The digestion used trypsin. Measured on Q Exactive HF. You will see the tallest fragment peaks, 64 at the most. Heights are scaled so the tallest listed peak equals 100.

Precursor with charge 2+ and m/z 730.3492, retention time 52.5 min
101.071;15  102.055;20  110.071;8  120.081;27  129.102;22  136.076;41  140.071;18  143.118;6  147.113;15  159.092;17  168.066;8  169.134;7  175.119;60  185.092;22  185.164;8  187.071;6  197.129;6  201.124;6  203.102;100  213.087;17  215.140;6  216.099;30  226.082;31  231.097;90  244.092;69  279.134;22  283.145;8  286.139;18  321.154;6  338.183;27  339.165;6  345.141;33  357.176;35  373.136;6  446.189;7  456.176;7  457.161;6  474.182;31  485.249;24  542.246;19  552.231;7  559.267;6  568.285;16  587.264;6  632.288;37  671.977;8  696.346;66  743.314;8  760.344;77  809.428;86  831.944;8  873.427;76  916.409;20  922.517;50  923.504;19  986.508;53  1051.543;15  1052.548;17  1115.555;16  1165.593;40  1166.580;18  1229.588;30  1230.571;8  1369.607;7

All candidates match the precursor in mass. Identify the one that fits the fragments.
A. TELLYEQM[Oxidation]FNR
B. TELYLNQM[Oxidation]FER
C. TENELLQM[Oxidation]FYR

C, sequence TENELLQM[Oxidation]FYR. The b and y ions that match come to 3 for A, 3 for B and 13 for C.

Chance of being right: 99%
Fragment assignments:
203.102	a2
231.097	b2
809.428	y6-CH4SO
760.344	y5
873.427	y6
244.092	EN internal
696.346	y5-CH4SO
175.119	y1
986.508	y7
922.517	y7-CH4SO
136.076	imm. Y
1165.593	y9-CH4SO
632.288	y4
357.176	NEL internal
345.141	b3
226.082	EN-H2O internal
474.182	b4
1229.588	y9
216.099	EN-CO internal
120.081	imm. F
338.183	y2
485.249	y3
102.055	imm. E
213.087	b2-H2O
1115.555	y8
568.285	y4-CH4SO
101.071	imm. Q
743.314	y5-NH3
446.189	a4
456.176	b4-H2O
373.136	ENE internal
321.154	y2-NH3
339.165	NEL-H2O internal
457.161	b4-NH3
587.264	b5